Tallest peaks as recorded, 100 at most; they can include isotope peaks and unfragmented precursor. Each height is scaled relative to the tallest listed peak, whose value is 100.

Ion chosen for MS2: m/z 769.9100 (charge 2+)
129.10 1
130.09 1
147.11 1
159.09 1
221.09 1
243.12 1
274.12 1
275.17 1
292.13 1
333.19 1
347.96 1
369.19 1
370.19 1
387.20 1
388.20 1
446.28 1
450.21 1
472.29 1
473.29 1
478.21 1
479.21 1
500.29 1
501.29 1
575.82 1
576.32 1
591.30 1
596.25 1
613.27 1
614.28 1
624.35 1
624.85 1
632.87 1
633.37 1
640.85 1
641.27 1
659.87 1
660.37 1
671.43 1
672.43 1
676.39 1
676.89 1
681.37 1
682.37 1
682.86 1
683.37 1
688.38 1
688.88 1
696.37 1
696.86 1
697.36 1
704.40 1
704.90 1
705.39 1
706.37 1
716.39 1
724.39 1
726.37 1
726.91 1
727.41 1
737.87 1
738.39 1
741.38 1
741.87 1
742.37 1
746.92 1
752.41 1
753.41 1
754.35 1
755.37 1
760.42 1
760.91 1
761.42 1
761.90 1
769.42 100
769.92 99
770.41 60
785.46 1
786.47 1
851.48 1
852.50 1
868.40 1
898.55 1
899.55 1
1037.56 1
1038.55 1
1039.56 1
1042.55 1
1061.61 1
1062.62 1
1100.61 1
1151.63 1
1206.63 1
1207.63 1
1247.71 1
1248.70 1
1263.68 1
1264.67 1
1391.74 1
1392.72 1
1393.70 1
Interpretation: YGAWYLNPKLWK - 0.99
Modifications: none; Formula: C78H107N17O16; Cleavages seen: 10 of 11; Residues whose order the peaks leave open: P8-K9
Peak labels: 129.10 y_1-H2O | 130.09 y_1-NH3 | 147.11 y_1 | 159.09 W immonium | 221.09 b_2 | 274.12 b_3-H2O | 292.13 b_3 | 333.19 y_2 | 446.28 y_3 | 450.21 a_4 | 478.21 b_4 | 479.21 b_4 M+1 | 624.35 y_9++ | 624.85 y_9++ M+1 | 641.27 b_5 | 659.87 y_10++ | 660.37 y_10++ M+1 | 671.43 y_5 | 672.43 y_5 M+1 | 688.38 y_11++ | 688.88 y_11++ M+1 | 696.86 b_11++ | 697.36 b_11++ M+1 | 754.35 b_6 | 760.91 precursor-H2O++ | 761.42 precursor-H2O++ M+1 | 769.92 precursor++ | 770.41 precursor++ M+1 | 785.46 y_6 | 786.47 y_6 M+1 | 868.40 b_7 | 898.55 y_7 | 899.55 y_7 M+1 | 1061.61 y_8 | 1062.62 y_8 M+1 | 1206.63 b_10 | 1207.63 b_10 M+1 | 1247.71 y_9 | 1248.70 y_9 M+1 | 1392.72 b_11
Probable second peptide in the scan: WSLIWVASRYQK, charge 2, m/z 768.92; its peaks: 275.17 y_2 | 387.20 b_3 | 500.29 b_4 | 681.37 y_5 | 1037.56 y_8

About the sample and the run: The sample: run type: standard. The peptide ions were fragmented by HCD. Material: synthetic peptides.